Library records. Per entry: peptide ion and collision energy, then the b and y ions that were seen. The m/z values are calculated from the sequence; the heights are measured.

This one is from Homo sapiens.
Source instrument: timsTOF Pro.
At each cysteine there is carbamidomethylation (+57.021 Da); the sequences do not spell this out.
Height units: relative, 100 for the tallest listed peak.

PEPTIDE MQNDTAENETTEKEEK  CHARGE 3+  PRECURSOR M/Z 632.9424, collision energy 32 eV
405.198 61 y3
497.240 100 y8²⁺
533.293 62 y4
590.224 41 b5
662.336 45 y5
704.826 85 y12²⁺
762.339 83 y13²⁺
763.383 34 y6
819.360 23 y14²⁺
875.857 55 b15²⁺
883.390 57 y15²⁺
1107.516 54 y9

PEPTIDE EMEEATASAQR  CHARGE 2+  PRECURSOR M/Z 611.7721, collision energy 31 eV
374.215 53 y3
390.133 83 b3
461.247 54 y4
532.284 48 y5
633.331 100 y6
691.260 33 b6
704.369 51 y7
833.411 23 y8
962.454 29 y9

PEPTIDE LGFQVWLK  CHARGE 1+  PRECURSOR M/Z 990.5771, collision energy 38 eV
318.181 50 b3
446.240 89 b4
446.276 61 y3
545.308 54 b5
545.345 39 y4
673.403 31 y5
731.388 100 b6
820.472 31 y6
844.472 45 b7
877.493 45 y7

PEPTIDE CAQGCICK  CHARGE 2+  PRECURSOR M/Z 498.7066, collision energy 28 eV
307.143 31 y2
360.134 81 b3
417.155 28 b4
420.228 40 y3
580.258 21 y4
637.280 100 y5
765.338 26 y6
836.375 45 y7
850.300 21 b7

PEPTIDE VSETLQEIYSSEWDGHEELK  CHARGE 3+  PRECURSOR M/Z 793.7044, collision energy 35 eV
389.239 48 y3
417.198 45 b4
507.238 69 y8²⁺
518.282 60 y4
530.282 38 b5
655.341 48 y5
658.341 42 b6
658.791 67 y11²⁺
712.362 69 y6
740.323 60 y12²⁺
787.383 34 b7
861.386 100 y14²⁺
900.467 55 b8
925.416 42 y15²⁺
981.958 57 y16²⁺
1032.481 48 y17²⁺
1097.003 74 y18²⁺
1140.519 62 y19²⁺
1142.511 58 y9
1150.563 40 b10
1229.543 73 y10
1237.595 30 b11
1316.575 14 y11
1479.639 69 y12

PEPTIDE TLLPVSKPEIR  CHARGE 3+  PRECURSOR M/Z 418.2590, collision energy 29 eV
288.203 24 y2
321.700 34 y5²⁺
328.223 29 b3
365.216 29 y6²⁺
417.246 22 y3
463.277 54 y8²⁺
514.298 50 y4
519.819 25 y9²⁺
642.393 29 y5
729.425 100 y6
828.494 35 y7
925.547 9 y8

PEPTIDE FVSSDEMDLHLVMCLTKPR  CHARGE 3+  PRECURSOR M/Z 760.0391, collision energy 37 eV
501.314 40 y4
627.844 55 y10²⁺
665.278 62 b6
752.844 66 b13²⁺
774.429 24 y6
807.420 23 y13²⁺
905.470 22 y7
929.455 46 y15²⁺
972.971 34 y16²⁺
1004.538 80 y8
1016.487 100 y17²⁺
1117.622 34 y9
1254.681 17 y10

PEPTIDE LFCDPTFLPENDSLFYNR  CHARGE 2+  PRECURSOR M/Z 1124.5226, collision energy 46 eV
421.190 100 b3
452.225 77 y3
536.217 52 b4
599.294 56 y4
712.378 16 y5
734.318 63 b6
881.386 73 b7
994.470 72 b8
1254.575 68 y10
1367.659 58 y11

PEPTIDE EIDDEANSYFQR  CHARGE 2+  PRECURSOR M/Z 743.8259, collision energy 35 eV
450.246 32 y3
473.188 38 b4
700.341 66 y5
814.384 100 y6
885.421 45 y7
1014.464 41 y8

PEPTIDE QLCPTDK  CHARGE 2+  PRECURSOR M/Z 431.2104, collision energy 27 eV
242.150 85 b2
262.140 59 y2
363.187 55 y3
460.240 34 y4
620.271 100 y5
733.355 49 y6

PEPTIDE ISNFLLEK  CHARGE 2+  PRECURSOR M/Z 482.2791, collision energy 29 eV
315.166 41 b3
389.239 84 y3
502.324 88 y4
649.392 68 y5
763.435 100 y6
850.467 56 y7